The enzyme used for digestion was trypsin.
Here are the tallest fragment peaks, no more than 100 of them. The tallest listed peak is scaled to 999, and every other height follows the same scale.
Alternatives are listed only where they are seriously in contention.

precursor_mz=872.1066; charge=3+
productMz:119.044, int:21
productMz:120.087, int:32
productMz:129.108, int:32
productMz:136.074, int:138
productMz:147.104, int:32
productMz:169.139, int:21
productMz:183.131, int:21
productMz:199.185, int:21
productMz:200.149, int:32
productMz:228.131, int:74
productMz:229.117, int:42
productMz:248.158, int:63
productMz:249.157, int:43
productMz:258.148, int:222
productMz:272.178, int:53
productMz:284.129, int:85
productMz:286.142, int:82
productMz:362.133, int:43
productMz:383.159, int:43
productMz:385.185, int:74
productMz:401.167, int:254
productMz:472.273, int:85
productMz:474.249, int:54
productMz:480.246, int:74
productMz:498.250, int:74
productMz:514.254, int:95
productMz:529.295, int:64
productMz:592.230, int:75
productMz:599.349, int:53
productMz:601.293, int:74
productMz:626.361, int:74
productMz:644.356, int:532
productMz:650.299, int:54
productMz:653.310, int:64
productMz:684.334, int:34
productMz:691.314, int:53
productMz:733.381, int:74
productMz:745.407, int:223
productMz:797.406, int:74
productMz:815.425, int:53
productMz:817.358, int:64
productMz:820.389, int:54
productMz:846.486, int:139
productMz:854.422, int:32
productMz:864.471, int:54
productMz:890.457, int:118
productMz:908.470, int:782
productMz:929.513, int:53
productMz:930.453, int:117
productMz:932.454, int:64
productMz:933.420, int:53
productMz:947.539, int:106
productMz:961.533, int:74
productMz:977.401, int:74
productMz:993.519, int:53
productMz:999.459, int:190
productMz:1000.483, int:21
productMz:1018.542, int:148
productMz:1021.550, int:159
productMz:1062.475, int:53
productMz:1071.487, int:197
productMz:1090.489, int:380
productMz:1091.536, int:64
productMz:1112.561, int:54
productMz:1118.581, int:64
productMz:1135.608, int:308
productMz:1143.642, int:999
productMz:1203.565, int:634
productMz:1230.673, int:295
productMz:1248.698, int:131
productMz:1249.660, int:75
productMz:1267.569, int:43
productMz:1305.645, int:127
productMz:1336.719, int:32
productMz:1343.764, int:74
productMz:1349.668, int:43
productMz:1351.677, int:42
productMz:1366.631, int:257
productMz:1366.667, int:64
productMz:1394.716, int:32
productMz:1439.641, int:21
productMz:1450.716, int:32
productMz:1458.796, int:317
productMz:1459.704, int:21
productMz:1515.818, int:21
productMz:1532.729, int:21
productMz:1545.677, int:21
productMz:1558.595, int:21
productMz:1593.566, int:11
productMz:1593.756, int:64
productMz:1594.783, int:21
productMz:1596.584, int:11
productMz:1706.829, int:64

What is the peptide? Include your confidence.
1. IPLQFSEDC[Carbamidomethyl]LYLNIYTPADLTK	0.99

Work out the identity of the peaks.
Y immonium (136.074), internal-LN (228.131), internal-DL (229.117), y2 (248.158), internal-PADLT (498.250), y5-H2O (529.295), b5 (599.349), y6 (644.356), y7 (745.407), b7-H2O (797.406), b7 (815.425), y8-H2O (890.457), y8 (908.470), b8 (930.453), y9 (1021.550), a9 (1062.475), b9 (1090.489), y10-NH3 (1118.581), y10 (1135.608), b10 (1203.565), y11-H2O (1230.673), b11 (1366.631), y12-NH3 (1394.716), b13 (1593.756), b13 iso1 (1594.783), b14 (1706.829)